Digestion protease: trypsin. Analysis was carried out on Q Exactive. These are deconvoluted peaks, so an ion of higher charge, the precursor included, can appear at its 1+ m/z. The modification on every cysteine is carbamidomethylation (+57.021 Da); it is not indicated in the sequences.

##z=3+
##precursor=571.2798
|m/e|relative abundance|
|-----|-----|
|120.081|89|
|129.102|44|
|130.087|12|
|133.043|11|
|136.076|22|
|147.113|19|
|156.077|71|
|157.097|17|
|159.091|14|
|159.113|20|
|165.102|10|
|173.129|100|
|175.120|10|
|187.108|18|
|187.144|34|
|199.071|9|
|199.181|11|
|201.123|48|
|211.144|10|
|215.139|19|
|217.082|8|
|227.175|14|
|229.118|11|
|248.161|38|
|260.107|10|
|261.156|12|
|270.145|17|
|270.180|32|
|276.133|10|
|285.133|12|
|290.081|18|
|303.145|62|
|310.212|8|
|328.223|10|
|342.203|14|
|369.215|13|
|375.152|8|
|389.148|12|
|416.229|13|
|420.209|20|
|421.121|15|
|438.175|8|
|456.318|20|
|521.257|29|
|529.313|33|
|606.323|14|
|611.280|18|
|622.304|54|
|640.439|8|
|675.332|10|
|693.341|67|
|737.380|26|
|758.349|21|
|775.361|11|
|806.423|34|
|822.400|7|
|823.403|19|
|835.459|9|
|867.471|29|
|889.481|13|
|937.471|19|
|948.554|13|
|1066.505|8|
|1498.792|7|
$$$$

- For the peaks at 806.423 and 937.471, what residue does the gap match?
  Observed 131.048, residue mass 131.040, matched to methionine (M).

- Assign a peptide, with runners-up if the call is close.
  SLSVVCEMLATTGDTK [high, 99%]

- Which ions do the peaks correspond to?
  {"y1": 147.113, "y2": 248.161, "y4": 420.209, "y5": 521.257, "y6": 622.304, "y7": 693.341, "y8": 806.423, "y9": 937.471, "y10": 1066.505, "b2": 201.123, "b7": 775.361, "y1-H2O": 129.102, "y1-NH3": 130.087, "y6-NH3++": 303.145, "y7-H2O": 675.332, "b3-H2O": 270.145, "b4-H2O": 369.215, "a2": 173.129, "int. TTGD": 375.152, "int. VCE": 389.148, "int. CEM": 421.121, "immonium C(cam)": 133.043}

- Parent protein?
  Gasdermin pore forming domain-containing protein (NEMVEDRAFT_v1g248453, A7T146), residues 157 to 172.